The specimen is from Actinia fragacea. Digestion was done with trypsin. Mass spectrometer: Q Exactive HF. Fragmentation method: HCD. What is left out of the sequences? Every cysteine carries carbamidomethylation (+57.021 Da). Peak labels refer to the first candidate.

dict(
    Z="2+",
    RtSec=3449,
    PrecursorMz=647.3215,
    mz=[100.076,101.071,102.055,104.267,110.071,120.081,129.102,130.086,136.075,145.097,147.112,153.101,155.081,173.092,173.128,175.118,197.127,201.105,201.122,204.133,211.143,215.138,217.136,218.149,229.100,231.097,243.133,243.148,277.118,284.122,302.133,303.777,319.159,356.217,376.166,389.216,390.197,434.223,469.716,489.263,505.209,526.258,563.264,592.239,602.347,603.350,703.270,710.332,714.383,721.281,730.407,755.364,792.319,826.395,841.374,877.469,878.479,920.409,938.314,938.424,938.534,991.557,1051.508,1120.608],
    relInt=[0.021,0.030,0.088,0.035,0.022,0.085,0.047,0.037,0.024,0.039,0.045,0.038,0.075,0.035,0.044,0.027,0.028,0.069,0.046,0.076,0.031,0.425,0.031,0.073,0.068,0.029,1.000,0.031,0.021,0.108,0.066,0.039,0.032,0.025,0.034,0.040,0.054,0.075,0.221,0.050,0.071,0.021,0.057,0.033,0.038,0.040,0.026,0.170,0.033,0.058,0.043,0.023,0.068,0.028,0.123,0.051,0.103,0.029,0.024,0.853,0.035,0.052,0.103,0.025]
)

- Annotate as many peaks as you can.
  147.112: y1, 218.149: y2, 434.223: y4, 563.264: y5, 710.332: y6, 841.374: y7, 938.424: y8, 469.716: y8++, 1051.508: y9, 526.258: y9++, 243.133: b2, 356.217: b3, 129.102: y1-H2O, 130.086: y1-NH3, 201.122: y2-NH3, 920.409: y8-H2O, 215.138: a2, 201.105: int(PM-CO), 211.143: int(IP), 229.100: int(PM), 277.118: int(FE), 376.166: int(PMF), 505.209: int(PMFE), 592.239: int(PMFES), 721.281: int(PMFESQ(+0.98)), 102.055: immonium E, 120.081: immonium F

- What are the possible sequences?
  LEIPMFESQ(+0.98)AK (prob. 98%)

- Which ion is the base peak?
  The m/z 243.133 peak is b2, meaning the first 2 residues (LE), charge 1+.

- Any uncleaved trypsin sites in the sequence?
  None were missed.

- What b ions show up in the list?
  b2 and b3.